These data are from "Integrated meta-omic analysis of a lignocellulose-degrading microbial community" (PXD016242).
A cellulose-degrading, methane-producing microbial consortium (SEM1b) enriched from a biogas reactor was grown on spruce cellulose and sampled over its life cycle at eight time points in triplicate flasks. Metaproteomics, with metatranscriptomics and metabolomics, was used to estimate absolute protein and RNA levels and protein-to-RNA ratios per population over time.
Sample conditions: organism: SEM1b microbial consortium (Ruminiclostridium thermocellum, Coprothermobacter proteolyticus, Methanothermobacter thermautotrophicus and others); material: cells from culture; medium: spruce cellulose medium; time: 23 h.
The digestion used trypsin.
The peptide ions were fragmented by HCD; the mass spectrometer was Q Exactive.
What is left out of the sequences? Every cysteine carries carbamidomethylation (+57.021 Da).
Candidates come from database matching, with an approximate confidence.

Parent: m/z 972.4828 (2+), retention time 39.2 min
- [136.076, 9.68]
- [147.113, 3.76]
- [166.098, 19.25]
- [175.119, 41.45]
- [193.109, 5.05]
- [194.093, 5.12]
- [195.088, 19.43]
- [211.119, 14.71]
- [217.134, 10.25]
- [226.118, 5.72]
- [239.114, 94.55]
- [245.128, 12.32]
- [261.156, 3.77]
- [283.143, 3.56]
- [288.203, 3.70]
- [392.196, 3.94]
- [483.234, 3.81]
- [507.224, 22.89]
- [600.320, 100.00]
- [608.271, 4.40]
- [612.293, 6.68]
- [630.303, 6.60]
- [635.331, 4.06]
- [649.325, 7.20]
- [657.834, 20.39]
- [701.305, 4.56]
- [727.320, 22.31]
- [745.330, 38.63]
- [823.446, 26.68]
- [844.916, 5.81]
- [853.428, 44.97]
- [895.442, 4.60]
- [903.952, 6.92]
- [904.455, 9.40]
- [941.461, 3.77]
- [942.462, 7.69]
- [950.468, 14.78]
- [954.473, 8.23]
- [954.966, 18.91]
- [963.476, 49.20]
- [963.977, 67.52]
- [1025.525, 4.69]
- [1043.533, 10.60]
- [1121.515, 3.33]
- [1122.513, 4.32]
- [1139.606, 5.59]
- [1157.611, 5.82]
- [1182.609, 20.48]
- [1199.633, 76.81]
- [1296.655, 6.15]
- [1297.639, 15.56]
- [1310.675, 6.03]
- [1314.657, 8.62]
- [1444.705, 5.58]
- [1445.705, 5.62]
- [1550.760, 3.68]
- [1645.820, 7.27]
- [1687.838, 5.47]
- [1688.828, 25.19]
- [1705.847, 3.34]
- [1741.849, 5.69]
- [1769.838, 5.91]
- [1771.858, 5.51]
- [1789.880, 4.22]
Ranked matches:
1. HTPFFN(+0.98)GYRPQFYIR | 99%
PTMs: deamidation on N6; Molecular formula: C94H126N24O22; Calculated mass: 1942.9479 Da; Precursor error: +1.6 ppm; Precursor neutral mass: 1942.951 Da; Order taken from the database: P3-F4, G7-R9, P10-Y13
Annotation:
y9^2	600.320
b2	239.114
y9	1199.633
precursor-NH3^2	963.977
precursor-H2O^2	963.476
y13^2	853.428
y1	175.119
b6	745.330
y6	823.446
y13-NH3	1688.828
internal PFFN(+0.98)	507.224
b6-H2O	727.320
y9-NH3	1182.609
y10^2	657.834
y10-NH3	1297.639
a2	211.119
internal PF	245.128
internal PF-CO	217.134
Imm-Y	136.076
y14^2 iso1	904.455
y10	1314.657
y10-NH3^2	649.325
y14^2	903.952
b5-H2O	612.293
b5	630.303
b14	1769.838
y13-NH3^2	844.916
internal PQ	226.118
a14	1741.849
y11-NH3 iso1	1445.705
y11-NH3	1444.705
y14-NH3^2	895.442
b9 iso1	1122.513
y14-NH3	1789.880
internal PFF	392.196
b4	483.234
y2	288.203
y13	1705.847
b9	1121.515